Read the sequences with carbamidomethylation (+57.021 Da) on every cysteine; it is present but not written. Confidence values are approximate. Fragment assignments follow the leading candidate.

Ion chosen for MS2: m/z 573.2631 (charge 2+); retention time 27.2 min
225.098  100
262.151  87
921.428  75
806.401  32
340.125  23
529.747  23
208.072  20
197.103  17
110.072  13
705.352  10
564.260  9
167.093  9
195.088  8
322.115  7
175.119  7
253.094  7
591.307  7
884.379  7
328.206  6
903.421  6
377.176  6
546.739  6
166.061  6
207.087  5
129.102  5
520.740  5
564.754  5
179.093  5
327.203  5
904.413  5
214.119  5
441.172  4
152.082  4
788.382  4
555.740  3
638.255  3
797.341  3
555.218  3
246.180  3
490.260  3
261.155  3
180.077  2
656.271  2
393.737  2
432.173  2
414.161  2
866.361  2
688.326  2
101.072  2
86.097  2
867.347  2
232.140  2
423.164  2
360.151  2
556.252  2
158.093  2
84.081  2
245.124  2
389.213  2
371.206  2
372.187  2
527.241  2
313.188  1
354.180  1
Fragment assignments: 175.119 (y1 +R); 262.151 (y2 +S); 377.176 (y3 +D); 490.260 (y4 +I); 591.307 (y5 +T); 705.352 (y6 +N); 806.401 (y7 +T); 921.428 (y8 +D); 529.747 (y9++ +H); 225.098 (b2 +SH); 340.125 (b3 +D); 441.172 (b4 +T); 555.218 (b5 +N); 656.271 (b6 +T); 884.379 (b8 +ID); 158.093 (y1-NH3); 245.124 (y2-NH3); 360.151 (y3-NH3); 688.326 (y6-NH3); 788.382 (y7-H2O); 903.421 (y8-H2O); 520.740 (y9-H2O++); 207.087 (b2-H2O); 322.115 (b3-H2O); 423.164 (b4-H2O); 638.255 (b6-H2O); 866.361 (b8-H2O); 867.347 (b8-NH3); 197.103 (a2); 564.260 (prec-H2O++); 564.754 (prec-NH3++); 253.094 (int HD); 432.173 (int DTNT); 86.097 (immonium L/I); 110.072 (immonium H)
Assignment: SHDTNTIDSR
ID confidence: 0.99
Alternatives: nothing close
PTMs: none
Error: +0.7 ppm
Bonds covered: 9 of 9
Protein: Probable quinol oxidase subunit 3 (qoxC, Q99V38)
Position in protein: 2-11
Order not fixed by the main ion series: none

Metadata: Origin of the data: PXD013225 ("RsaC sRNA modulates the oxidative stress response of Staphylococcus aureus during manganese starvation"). The sample was prepared from Staphylococcus aureus. Recorded for this sample: material: cytoplasmic proteins; method: label-free nanoLC-MS/MS. Digestion of the proteins employed trypsin.